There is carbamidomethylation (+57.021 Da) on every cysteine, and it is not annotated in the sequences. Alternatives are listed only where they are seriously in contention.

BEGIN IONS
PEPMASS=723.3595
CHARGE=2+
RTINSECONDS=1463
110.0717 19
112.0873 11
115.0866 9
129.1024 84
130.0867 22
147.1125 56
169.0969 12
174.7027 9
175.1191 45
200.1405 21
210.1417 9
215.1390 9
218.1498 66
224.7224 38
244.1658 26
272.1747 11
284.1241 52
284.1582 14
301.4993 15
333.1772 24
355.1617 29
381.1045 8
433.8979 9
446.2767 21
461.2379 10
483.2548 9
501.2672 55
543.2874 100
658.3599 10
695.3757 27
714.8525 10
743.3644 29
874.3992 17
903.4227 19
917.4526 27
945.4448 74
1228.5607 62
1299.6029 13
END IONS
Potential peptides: {"RLTGN[Deamidated]AEMAPADAK": 0.98}
PTMs: deamidation on N5
Chemical formula: C59H100N18O22S
Monoisotopic mass: 1444.6980 Da
Matched intensity: 73%
Cleavages seen: 7 of 13
Protein's organism: Streptomyces peucetius
Neutral mass: 1444.704 Da
Order taken from the database: R1-N5, A6-E7, P10-A11
Matched peaks: 112.0873 is imm R-NH3 | 129.1024 is y1-H2O | 130.0867 is y1-NH3 | 147.1125 is y1 | 169.0969 is AP internal | 200.1405 is y2-H2O | 215.1390 is LT internal | 218.1498 is y2 | 284.1241 is PAD internal | 333.1772 is y3 | 355.1617 is APAD internal | 483.2548 is y5-H2O | 501.2672 is y5 | 543.2874 is b5 | 743.3644 is b7 | 874.3992 is b8 | 903.4227 is y9 | 917.4526 is a9 | 945.4448 is b9 | 1228.5607 is b12 | 1299.6029 is b13

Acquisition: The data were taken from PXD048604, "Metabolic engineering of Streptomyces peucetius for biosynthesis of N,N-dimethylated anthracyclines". Sample from Streptomyces peucetius subsp. caesius. The peptides result from digestion with trypsin. Run on Q Exactive HF, fragmented with HCD.